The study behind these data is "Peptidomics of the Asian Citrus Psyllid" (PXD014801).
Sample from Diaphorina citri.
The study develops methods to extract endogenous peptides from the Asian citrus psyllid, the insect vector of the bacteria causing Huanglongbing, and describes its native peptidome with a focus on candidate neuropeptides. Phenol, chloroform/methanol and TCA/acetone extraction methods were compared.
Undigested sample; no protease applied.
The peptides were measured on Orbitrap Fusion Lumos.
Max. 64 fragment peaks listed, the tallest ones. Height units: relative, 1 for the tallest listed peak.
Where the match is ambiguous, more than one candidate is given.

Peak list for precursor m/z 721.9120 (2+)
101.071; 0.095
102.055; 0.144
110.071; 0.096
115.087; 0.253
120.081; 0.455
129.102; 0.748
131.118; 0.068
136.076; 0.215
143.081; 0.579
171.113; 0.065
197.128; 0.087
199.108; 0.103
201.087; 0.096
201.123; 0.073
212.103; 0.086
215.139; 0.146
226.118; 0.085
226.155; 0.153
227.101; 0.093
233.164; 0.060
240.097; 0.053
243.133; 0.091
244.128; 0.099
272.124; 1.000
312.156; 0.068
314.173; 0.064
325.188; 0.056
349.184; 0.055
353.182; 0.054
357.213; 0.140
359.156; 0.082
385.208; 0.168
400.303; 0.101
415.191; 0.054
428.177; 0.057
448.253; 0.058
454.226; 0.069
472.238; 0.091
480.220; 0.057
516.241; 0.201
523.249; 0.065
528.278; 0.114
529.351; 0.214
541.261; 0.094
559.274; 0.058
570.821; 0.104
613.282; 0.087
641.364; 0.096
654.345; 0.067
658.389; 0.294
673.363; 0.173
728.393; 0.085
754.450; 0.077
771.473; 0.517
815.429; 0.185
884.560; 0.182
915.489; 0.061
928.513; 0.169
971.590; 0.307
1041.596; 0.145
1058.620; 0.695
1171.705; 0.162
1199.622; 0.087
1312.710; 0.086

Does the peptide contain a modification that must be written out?
Yes, the peptide carries amidation on the C-terminus.

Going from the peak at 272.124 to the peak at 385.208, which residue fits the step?
The distance between the peaks is 113.084, which fits the residue mass of leucine or isoleucine (L/I), 113.084.

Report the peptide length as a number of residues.
13 residues long.

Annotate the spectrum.
y1 131.118, y3 400.303, y4 529.351, y5 658.389, y6 771.473, y7 884.560, y8 971.590, y9 1058.620, y10 1171.705, b2 143.081, b3 272.124, b4 385.208, b5 472.238, b6 559.274, b11 1199.622, b12 1312.710, y5-NH3 641.364, y6-NH3 754.450, y9-NH3 1041.596, b5-H2O 454.226, b6-H2O 541.261, b7-H2O 654.345, a2 115.087, a3 244.128, a4 357.213, AE internal 201.087, IS internal 201.123, EI-CO internal 215.139, EI internal 243.133, AEI internal 314.173, EER internal 415.191, LEER internal 528.278, imm E 102.055

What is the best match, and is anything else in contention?
#1 AAEISSILEERIL-[-0.9840] (prob. 0.99)

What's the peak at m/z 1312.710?
The signal at m/z 1312.710 is annotated b12: the first 12 residues (AAEISSILEERI), charge 1+.

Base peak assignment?
The ion b3 gives the peak at m/z 272.124; it corresponds to the first 3 residues (AAE), charge 1+.

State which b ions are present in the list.
b2, b3, b4, b5, b6, b11 and b12.

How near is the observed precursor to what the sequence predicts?
m/z calculated: 721.9143. Resulting error: -3.2 ppm.